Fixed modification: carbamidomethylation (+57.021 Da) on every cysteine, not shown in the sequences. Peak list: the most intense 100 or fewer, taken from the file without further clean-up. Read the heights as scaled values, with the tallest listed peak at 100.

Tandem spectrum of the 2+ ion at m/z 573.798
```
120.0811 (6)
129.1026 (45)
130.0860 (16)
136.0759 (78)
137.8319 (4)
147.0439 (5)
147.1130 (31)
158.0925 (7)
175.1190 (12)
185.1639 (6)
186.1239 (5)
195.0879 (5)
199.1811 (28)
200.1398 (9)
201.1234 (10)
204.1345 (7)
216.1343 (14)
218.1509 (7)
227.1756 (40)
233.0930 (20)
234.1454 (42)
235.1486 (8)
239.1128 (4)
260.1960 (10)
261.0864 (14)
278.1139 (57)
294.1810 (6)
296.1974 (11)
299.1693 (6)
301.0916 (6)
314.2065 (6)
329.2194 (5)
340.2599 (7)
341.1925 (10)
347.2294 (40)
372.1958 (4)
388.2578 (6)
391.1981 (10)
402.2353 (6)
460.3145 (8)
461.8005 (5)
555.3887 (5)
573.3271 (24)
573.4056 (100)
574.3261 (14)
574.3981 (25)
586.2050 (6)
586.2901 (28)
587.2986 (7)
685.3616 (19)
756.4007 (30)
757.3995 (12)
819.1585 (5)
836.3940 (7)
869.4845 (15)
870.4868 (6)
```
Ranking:
  YNIAVSGTHGK - 99%
Monoisotopic mass: 1145.5829 Da
Explained intensity: 44%
Bonds covered: 7 of 10
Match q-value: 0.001
Precursor neutral mass: 1145.581 Da
Assignments:
y1	147.1130
y2	204.1345
y3	341.1925
y6	586.2901
y7	685.3616
y8	756.4007
y9	869.4845
b2	278.1139
b3	391.1981
y1-18	129.1026
y1-17	130.0860
y2-18	186.1239
b2-17	261.0864
int(HG)	195.0879
int(TH)	239.1128
int(NIA)	299.1693
imm(Y)	136.0759
y6 iso1	587.2986
y8 iso1	757.3995
y9 iso1	870.4868

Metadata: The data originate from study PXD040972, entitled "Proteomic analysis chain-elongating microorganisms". Experimental condition: organism: Clostridium kluyveri-dominated enrichment culture; material: cell pellet; medium: mineral medium. The proteins were cleaved with trypsin. Instrument = Q Exactive; fragmentation = HCD.